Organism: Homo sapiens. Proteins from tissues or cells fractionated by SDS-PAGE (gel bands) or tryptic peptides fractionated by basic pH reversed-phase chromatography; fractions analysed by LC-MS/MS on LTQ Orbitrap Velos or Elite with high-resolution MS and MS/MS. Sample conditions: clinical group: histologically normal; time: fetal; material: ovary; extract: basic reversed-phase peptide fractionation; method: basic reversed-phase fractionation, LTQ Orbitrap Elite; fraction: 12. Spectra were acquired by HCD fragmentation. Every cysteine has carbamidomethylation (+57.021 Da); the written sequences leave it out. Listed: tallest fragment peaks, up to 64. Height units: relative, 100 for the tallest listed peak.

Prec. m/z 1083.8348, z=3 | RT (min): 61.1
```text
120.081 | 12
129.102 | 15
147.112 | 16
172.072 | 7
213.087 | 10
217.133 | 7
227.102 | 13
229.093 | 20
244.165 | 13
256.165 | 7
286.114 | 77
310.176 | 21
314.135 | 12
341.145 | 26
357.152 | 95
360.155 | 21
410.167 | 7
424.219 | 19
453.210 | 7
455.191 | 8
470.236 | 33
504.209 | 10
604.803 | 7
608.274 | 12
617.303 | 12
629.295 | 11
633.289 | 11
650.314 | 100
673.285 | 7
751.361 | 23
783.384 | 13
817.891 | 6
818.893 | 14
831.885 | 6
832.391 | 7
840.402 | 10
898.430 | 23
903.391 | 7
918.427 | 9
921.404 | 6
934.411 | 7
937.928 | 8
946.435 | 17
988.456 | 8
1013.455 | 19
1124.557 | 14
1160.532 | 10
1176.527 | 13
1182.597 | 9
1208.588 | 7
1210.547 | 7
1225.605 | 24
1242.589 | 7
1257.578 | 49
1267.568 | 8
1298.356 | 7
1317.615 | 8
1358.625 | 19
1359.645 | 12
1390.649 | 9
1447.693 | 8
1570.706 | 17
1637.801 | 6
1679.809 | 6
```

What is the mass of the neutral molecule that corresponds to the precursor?
The expression (m/z − 1.00728) × 3 evaluates to 3248.483 Da.

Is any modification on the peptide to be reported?
Yes, it has carbamylation on the N-terminus.

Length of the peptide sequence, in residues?
29 amino acid residues.

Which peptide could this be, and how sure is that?
(carb)-GAGGALFVHRDTPENNPDTPFDFTPENYK
Probability correct: 0.99

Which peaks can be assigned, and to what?
immonium F (120.081) | y1-H2O (129.102) | y1 (147.112) | b2 (172.072) | internal-PD (213.087) | internal-PE (227.102) | b3 (229.093) | b4 (286.114) | y2 (310.176) | internal-DTP (314.135) | internal-PEN (341.145) | b5 (357.152) | internal-PFD (360.155) | y3 (424.219) | internal-PENN (455.191) | b6 (470.236) | internal-PENY (504.209) | internal-PFDFT (608.274) | b7 (617.303) | y10^2+ (629.295) | y5-NH3 (633.289) | y5 (650.314) | internal-PDTPFD (673.285) | y6 (751.361) | b16-NH3^2+ (831.885) | b16-NH3^2+ isotope (832.391) | b16^2+ (840.402) | y7 (898.430) | b18-NH3^2+ (937.928) | b18^2+ (946.435) | b19-NH3^2+ (988.456) | y8 (1013.455) | b11 (1124.557) | y9 (1160.532) | b22^2+ (1176.527) | b12-NH3 (1208.588) | b12 (1225.605) | y10 (1257.578) | y21^2+ (1267.568) | y11 (1358.625) | y13 (1570.706)

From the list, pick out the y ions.
y1, y2, y3, y5, y6, y7, y8, y9, y10, y11, y13 and y21.

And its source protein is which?
NADH dehydrogenase [ubiquinone] flavoprotein 2, mitochondrial (NDUFV2, P19404), residues 33 to 61.